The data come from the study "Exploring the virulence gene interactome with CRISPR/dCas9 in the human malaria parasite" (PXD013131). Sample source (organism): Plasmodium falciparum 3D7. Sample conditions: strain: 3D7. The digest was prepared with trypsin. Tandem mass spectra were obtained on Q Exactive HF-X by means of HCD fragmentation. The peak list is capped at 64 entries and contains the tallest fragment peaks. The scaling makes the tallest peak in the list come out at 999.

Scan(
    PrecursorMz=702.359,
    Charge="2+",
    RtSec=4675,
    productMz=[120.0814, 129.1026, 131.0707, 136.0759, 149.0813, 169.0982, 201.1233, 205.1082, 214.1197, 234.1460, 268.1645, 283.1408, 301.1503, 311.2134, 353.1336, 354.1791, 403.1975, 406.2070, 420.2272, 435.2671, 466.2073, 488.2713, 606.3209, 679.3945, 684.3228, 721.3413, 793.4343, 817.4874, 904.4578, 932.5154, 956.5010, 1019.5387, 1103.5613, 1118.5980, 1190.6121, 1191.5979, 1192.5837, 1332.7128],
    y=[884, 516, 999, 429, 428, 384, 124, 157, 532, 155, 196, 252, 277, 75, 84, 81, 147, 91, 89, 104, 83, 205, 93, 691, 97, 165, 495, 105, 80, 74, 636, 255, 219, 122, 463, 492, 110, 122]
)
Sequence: VNSFYNPFFIR (prob. 0.99)
Molecular formula: C69H94N16O16
Calculated mass: 1402.7034 Da
Explained intensity: 47%
Bond coverage: 6 of 10
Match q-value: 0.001
Protein match: Serine/threonine protein kinase, putative (PF3D7_1148000, Q8IHP1)
Species: Plasmodium falciparum
Measured neutral mass: 1402.703 Da
Residues the ladder does not order: V1-N2, P7-F8, F9-R11
Explained peaks: 120.0814 -> imm(F), 679.3945 -> y5+, 956.5010 -> y7+, 214.1197 -> b2+, 793.4343 -> y6+, 1190.6121 -> y9+, 136.0759 -> imm(Y), 301.1503 -> b3+, 283.1408 -> b3-H2O+, 1103.5613 -> y8+, 435.2671 -> y3+